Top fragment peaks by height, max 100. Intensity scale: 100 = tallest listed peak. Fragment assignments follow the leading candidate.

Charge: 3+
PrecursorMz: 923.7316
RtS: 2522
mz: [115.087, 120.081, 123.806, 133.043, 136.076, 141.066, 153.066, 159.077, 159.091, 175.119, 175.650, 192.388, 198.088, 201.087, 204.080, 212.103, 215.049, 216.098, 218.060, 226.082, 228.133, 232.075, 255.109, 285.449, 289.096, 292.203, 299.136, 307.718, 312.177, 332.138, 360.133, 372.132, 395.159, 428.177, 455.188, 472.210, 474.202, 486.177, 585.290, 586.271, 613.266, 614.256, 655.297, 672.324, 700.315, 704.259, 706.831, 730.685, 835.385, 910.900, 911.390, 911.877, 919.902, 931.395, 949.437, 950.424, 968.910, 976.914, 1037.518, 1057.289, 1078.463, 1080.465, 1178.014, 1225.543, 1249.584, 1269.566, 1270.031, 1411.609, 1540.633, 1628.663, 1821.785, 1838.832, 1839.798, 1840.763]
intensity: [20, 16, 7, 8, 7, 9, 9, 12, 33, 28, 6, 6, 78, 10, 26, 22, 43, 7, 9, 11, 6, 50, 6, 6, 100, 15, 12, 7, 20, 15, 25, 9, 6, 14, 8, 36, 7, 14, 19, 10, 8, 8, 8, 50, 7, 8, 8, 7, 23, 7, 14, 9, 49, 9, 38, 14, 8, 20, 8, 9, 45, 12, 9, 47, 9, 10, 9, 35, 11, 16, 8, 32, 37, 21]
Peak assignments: {"120.08": "imm(F)", "133.04": "imm(C(cam))", "136.08": "imm(Y)", "141.07": "int SA-H2O", "159.08": "int SA", "159.09": "imm(W)", "175.12": "y1", "198.09": "int AGS-H2O", "201.09": "int AE", "204.08": "a2", "212.10": "int NP", "216.10": "int AGS", "218.06": "int C(cam)G", "228.13": "int LN", "232.08": "b2", "289.10": "b3", "299.14": "int PNS", "312.18": "y2", "332.14": "a4", "360.13": "b4", "428.18": "int PNSE", "455.19": "y3-NH3", "472.21": "y3", "486.18": "b6-H2O", "585.29": "y4", "613.27": "y9++", "614.26": "int PNSEW", "655.30": "y5-NH3", "672.32": "y5", "704.26": "b8", "835.39": "y6", "910.90": "y14-H2O++", "911.39": "y14-NH3++", "919.90": "y14++", "931.40": "b10", "949.44": "y7", "976.91": "y15++", "1078.46": "y8", "1225.54": "y9", "1269.57": "y22++", "1411.61": "y10", "1540.63": "y11", "1821.79": "y14-NH3"}
Plausible peptides: {"AC(cam)GAGSAELNPNSEWFENYSLC(cam)HR": "confident"}
Monoisotopic mass: 2768.1707 Da | Mass error: +0.8 ppm | Species: Homo sapiens | Precursor neutral mass: 2768.173 Da

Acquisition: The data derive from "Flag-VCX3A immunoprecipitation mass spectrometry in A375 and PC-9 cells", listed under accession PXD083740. Source species: Homo sapiens. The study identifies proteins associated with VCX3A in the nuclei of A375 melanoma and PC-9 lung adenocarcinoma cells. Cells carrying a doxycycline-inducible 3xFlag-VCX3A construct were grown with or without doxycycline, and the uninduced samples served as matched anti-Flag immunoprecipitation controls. Experimental condition: material: nuclear extract; genotype: doxycycline-inducible 3xFlag-VCX3A; extract: anti-Flag immunoprecipitate. Digestion: trypsin. Acquisition: HCD on Q Exactive HF.